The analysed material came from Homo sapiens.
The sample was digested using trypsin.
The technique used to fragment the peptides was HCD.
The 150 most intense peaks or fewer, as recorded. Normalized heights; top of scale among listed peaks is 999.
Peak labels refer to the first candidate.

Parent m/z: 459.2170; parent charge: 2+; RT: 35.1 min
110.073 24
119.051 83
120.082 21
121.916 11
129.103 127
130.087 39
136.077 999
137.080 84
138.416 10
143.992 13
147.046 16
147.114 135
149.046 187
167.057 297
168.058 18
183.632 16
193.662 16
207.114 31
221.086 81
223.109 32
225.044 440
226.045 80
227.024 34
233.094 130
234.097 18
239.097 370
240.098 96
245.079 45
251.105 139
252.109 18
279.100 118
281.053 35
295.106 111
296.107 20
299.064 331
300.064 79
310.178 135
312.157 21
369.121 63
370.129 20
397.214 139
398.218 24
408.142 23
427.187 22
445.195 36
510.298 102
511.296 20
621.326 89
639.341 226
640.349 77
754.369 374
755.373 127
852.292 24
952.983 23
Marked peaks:
m/z 147.11: y1 +K
m/z 310.18: y2 +Y
m/z 397.21: y3 +S
m/z 510.30: y4 +L
m/z 639.34: y5 +E
m/z 754.37: y6 +N(+0.98)
m/z 279.10: b2 +YN(+0.98)
m/z 408.14: b3 +E
m/z 129.10: y1-18
m/z 130.09: y1-17
m/z 621.33: y5-18
m/z 251.11: a2
m/z 245.08: internal N(+0.98)E
m/z 445.20: internal N(+0.98)ELS
m/z 136.08: imm. Y
m/z 137.08: imm. Y 13C
m/z 252.11: a2 13C
m/z 398.22: y3 13C
m/z 511.30: y4 13C
m/z 640.35: y5 13C
m/z 755.37: y6 13C
Call: YN(+0.98)ELSYK
How sure: 99%
Protein match: COP9 signalosome complex subunit 4 (COPS4, Q9BT78)
Residues: 208-214
Species: Homo sapiens
Residues the ladder does not order: none